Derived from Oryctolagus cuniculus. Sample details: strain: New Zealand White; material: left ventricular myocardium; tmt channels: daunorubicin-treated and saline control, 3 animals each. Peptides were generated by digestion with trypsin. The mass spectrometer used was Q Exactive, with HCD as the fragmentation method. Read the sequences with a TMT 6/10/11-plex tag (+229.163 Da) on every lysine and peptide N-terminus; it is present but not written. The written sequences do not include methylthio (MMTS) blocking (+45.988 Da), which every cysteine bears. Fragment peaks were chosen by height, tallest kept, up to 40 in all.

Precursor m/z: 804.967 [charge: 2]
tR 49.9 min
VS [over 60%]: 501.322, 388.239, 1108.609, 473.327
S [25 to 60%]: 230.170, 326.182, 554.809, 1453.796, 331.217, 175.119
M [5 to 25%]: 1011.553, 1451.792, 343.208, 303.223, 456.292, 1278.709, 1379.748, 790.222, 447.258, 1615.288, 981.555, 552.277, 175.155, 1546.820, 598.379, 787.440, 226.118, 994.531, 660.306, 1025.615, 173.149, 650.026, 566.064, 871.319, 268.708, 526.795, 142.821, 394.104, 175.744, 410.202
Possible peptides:
1. TGLPPQSAATLPAR | 99%
Calculated monoisotopic mass: 1607.9198 Da | Explained intensity: 78% | Backbone bonds with an ion: 8 of 13 | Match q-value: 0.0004 | Source protein: Spectrin beta chain (SPTBN1, G1SN11) | Protein positions: 1971-1984 | Taxon: Oryctolagus cuniculus | Observed mass: 1607.919 Da
Fragment ions: 175.119 y1, 226.118 PQ internal, 230.170 tag ion, 303.223 a1, 326.182 y3-NH3, 331.217 b1, 343.208 y3, 388.239 b2, 410.202 PPQS internal, 456.292 y4, 473.327 a3, 501.322 b3, 552.277 PPQSAA internal, 554.809 y11^2+, 598.379 b4, 981.555 b8, 994.531 y10-NH3, 1011.553 y10, 1108.609 y11, 1278.709 y13